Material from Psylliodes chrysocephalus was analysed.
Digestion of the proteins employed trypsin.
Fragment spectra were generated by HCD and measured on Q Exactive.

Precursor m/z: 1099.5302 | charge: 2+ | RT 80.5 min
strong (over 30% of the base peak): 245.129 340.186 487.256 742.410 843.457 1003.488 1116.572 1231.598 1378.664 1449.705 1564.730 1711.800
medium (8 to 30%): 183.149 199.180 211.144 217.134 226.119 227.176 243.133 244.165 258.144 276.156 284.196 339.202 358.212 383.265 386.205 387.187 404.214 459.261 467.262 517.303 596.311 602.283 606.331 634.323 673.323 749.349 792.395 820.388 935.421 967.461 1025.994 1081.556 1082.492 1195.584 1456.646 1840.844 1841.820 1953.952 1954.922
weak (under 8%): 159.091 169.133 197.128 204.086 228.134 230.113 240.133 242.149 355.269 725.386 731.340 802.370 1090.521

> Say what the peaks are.
276.156 = y2 +EK, 404.214 = y3 +Q, 517.303 = y4 +L, 742.410 = y6 +PQ, 843.457 = y7 +T, 1003.488 = y8 +C[Carbamidomethyl], 1116.572 = y9 +L, 1231.598 = y10 +D, 1378.664 = y11 +F, 1449.705 = y12 +A, 1564.730 = y13 +D, 1711.800 = y14 +F, 1840.844 = y15 +E, 1025.994 = y17^2+ +PL, 245.129 = b2 +FP, 358.212 = b3 +L, 487.256 = b4 +E, 634.323 = b5 +F, 749.349 = b6 +D, 820.388 = b7 +A, 967.461 = b8 +F, 1082.492 = b9 +D, 1456.646 = b12 +LC[Carbamidomethyl]T, 258.144 = y2-H2O, 386.205 = y3-H2O, 387.187 = y3-NH3, 725.386 = y6-NH3, 731.340 = b6-H2O, 802.370 = b7-H2O, 217.134 = a2, 459.261 = a4, 606.331 = a5, 792.395 = a7, 1090.521 = precursor-H2O^2+, 183.149 = int PL-CO, 211.144 = int PL, 226.119 = int PQ, 242.149 = int QL, 243.133 = int LE, 339.202 = int PQL, 340.186 = int PLE, 467.262 = int PQLQ, 602.283 = int PLEFD, 673.323 = int PLEFDA

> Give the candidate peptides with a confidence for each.
- FPLEFDAFDLC[Carbamidomethyl]TPQLQEK (very strong, 99%)

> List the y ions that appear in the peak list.
y2, y3, y4, y6, y7, y8, y9, y10, y11, y12, y13, y14, y15 and y17.